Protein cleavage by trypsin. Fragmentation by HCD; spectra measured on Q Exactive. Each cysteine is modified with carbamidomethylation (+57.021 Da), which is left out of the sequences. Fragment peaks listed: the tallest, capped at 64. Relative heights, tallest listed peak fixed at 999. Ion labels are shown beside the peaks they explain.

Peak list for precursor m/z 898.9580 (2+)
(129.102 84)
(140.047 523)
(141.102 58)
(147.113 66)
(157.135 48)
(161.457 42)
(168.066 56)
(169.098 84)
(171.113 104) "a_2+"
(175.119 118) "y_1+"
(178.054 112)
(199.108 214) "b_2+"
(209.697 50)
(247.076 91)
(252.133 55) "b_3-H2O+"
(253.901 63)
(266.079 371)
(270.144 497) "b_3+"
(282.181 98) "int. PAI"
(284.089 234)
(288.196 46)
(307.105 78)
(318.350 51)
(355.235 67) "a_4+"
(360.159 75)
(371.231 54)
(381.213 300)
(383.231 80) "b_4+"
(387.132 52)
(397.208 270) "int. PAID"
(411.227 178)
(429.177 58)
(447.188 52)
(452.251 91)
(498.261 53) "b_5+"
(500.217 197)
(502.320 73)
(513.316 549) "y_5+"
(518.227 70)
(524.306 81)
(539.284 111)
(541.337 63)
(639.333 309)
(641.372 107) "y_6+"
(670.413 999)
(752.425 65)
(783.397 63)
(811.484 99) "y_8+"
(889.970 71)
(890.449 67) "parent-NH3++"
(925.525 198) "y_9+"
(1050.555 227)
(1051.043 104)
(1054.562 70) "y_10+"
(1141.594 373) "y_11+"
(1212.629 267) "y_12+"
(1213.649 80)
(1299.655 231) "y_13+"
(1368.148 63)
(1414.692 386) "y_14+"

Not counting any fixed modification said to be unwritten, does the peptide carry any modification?
Nope.

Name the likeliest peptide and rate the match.
1) TPAIDSASENGLQPAAVR	0.99

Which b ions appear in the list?
b2, b3, b4 and b5.

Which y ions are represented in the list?
y1, y5, y6, y8, y9, y10, y11, y12, y13 and y14.

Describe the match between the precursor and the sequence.
The calculated value is m/z 898.9605, and the resulting error is -2.8 ppm.